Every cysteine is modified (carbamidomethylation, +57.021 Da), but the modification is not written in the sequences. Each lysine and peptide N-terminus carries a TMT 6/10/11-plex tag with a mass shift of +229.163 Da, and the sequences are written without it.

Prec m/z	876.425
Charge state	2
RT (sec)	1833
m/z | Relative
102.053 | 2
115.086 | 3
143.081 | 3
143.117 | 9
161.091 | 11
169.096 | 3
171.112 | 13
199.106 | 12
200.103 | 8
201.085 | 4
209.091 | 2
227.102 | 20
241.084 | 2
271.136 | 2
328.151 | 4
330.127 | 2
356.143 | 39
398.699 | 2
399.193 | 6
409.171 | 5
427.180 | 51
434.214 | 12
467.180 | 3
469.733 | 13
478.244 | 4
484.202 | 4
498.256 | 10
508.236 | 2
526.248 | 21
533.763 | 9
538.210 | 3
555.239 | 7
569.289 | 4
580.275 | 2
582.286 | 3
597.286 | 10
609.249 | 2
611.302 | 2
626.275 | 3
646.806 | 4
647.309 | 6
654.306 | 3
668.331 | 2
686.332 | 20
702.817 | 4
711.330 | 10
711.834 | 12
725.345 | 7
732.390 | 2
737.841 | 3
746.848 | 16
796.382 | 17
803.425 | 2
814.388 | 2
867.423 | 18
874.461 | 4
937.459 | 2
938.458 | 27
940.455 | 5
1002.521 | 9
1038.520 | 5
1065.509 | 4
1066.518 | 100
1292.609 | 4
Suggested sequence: SM(+15.99)FGGAAAQPEEAVAA, firm, 99%
Modifications: oxidation on M2
Chemical formula: C72[13C]4H119N18[15N]O26S
Explained intensity: 62%
Backbone bonds with an ion: 9 of 15
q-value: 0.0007
Stretches of unproven order: S1-F3, P10-E11, E12-V14
Fragment matches: 102.053 [E immonium] | 143.081 [y2-18] | 161.091 [y2] | 200.103 [int. GAA] | 271.136 [int. AAQ] | 330.127 [int. EEA] | 356.143 [int. PEE] | 427.180 [int. PEEA] | 484.202 [int. QPEE] | 526.248 [int. PEEAV] | 597.286 [int. PEEAVA] | 611.302 [b3] | 668.331 [b4] | 686.332 [y7] | 725.345 [b5] | 732.390 [b6-64] | 796.382 [b6] | 803.425 [b7-64] | 814.388 [y8] | 867.423 [b7] | 874.461 [b8-64] | 938.458 [b8] | 1002.521 [b9-64] | 1038.520 [a9] | 1066.518 [b9] | 1292.609 [b11]

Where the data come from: EVs isolated from culture medium; proteins extracted with an exosome protein kit, reduced with DTT, alkylated with iodoacetamide, trypsin digested, C18 desalted, TMT labelled, HPLC fractionated, LC-MS/MS, MaxQuant. Sample details: organism: Haematococcus pluvialis; material: extracellular vesicles from culture medium; treatment: high light (350 µmol/m2/s) and sodium acetate (45 mM) stress; extract: exosome protein extraction kit, tryptic peptides; method: TMT labelling, HPLC fractionation, LC-MS/MS. The peptides come from proteins digested with trypsin.